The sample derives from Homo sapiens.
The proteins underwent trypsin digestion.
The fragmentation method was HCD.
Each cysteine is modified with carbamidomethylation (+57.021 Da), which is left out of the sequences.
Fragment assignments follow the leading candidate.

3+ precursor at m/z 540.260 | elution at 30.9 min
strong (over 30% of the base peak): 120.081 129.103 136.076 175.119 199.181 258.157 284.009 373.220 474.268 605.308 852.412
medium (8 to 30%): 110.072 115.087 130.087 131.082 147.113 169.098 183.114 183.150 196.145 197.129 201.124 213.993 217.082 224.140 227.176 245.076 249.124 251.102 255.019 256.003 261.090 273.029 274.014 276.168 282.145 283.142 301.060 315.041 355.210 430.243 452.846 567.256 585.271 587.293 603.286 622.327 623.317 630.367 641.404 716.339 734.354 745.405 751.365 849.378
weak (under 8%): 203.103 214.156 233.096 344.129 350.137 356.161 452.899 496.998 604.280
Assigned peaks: y1+ +R (175.119), y2+ +T (276.168), y3+ +P (373.220), y4+ +T (474.268), y5+ +M (605.308), y6+ +E (734.354), b5+ (603.286), y2-H2O+ (258.157), y3-H2O+ (355.210), y5-H2O+ (587.293), y6-H2O+ (716.339), b2-H2O+ (224.140), b3-NH3+ (356.161), b5-H2O+ (585.271), a2+ (214.156), int PAN (283.142)
Peptide call: QLMETPANEMTPTR (strong)
Modified residues: none
Formula: C66H111N19O24S2
Calculated monoisotopic mass: 1617.7491 Da
Bonds covered: 7 of 13
Source protein: Cytosol aminopeptidase (LAP3, P28838)
Residues: 201-214
Protein's organism: Homo sapiens
Observed mass: 1617.758 Da
Residues the ladder does not order: Q1-T5, P6-N8